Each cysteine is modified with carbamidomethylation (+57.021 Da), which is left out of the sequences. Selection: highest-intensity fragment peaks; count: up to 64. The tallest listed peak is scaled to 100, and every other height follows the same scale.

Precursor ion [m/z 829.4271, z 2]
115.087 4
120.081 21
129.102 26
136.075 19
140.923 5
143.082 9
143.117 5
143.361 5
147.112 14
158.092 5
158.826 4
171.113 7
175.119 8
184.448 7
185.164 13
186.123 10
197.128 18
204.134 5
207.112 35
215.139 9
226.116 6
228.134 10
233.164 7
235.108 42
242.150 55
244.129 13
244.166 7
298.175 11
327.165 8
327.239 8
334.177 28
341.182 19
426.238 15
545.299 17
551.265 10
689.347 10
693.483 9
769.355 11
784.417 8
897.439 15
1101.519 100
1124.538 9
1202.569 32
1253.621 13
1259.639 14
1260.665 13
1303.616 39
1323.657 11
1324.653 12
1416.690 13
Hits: {"AAVITTPWEQLDGEK": 0.98}
Modifications: none; Molecular formula: C74H116N18O25; Mass error: +2.3 ppm; Share of listed intensity explained: 41%; Cleavages seen: 7 of 14; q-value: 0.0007; From protein: CobW/P47K family protein (ANACAC_00093, B0M9D0); Position in protein: 192-206; Neutral mass: 1656.840 Da
Identified fragments: a2 (115.087); y1-H2O (129.102); b2 (143.082); y1 (147.112); b3 (242.150); y9²⁺ (551.265); y6 (689.347); int(PWEQLD) (769.355); y9 (1101.519); y10 (1202.569); y11 (1303.616); y12 (1416.690)

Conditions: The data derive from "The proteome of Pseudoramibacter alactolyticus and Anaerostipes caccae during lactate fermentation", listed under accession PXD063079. Organisms in this study: Anaerostipes caccae and Pseudoramibacter alactolyticus. Proteomics of the chain-elongating bacteria Pseudoramibacter alactolyticus and Anaerostipes caccae grown on lactate with added acetate. For P. alactolyticus, the effect of leaving out acetate on the soluble proteome was also tested by comparing cultures grown on lactate with and without acetate. Digestion of the proteins employed trypsin. Fragmentation: HCD; instrument: Q Exactive.